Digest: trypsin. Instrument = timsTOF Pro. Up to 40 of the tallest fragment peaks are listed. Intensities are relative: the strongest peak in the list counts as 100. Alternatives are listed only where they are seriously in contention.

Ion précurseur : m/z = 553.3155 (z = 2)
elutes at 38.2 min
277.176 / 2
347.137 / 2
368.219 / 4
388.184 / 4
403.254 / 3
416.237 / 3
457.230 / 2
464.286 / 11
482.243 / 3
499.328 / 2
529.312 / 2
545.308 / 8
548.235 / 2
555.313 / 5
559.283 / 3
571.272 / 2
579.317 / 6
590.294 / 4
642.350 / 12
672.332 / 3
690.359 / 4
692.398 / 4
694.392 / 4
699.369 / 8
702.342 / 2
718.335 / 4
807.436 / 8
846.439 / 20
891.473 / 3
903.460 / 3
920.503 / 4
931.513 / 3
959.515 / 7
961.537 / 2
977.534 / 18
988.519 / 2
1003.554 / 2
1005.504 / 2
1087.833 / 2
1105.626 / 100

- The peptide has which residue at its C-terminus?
  Lysine [K].

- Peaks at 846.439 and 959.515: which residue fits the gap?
  Gap 113.076: leucine or isoleucine (L/I), residue mass 113.084.

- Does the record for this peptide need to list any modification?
  No, there is none to report.

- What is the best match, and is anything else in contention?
  * KGLDLDGFIK: 0.99

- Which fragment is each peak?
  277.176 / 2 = none
347.137 / 2 = none
368.219 / 4 = none
388.184 / 4 = none
403.254 / 3 = none
416.237 / 3 = none
457.230 / 2 = internal LDLD
464.286 / 11 = y_4
482.243 / 3 = none
499.328 / 2 = none
529.312 / 2 = none
545.308 / 8 = none
548.235 / 2 = none
555.313 / 5 = none
559.283 / 3 = none
571.272 / 2 = none
579.317 / 6 = y_5
590.294 / 4 = none
642.350 / 12 = b_6
672.332 / 3 = none
690.359 / 4 = none
692.398 / 4 = y_6
694.392 / 4 = none
699.369 / 8 = b_7
702.342 / 2 = none
718.335 / 4 = none
807.436 / 8 = y_7
846.439 / 20 = b_8
891.473 / 3 = none
903.460 / 3 = none
920.503 / 4 = y_8
931.513 / 3 = none
959.515 / 7 = b_9
961.537 / 2 = none
977.534 / 18 = y_9
988.519 / 2 = none
1003.554 / 2 = none
1005.504 / 2 = none
1087.833 / 2 = none
1105.626 / 100 = p

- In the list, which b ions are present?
  b6, b7, b8 and b9.

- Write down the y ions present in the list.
  y4, y5, y6, y7, y8 and y9.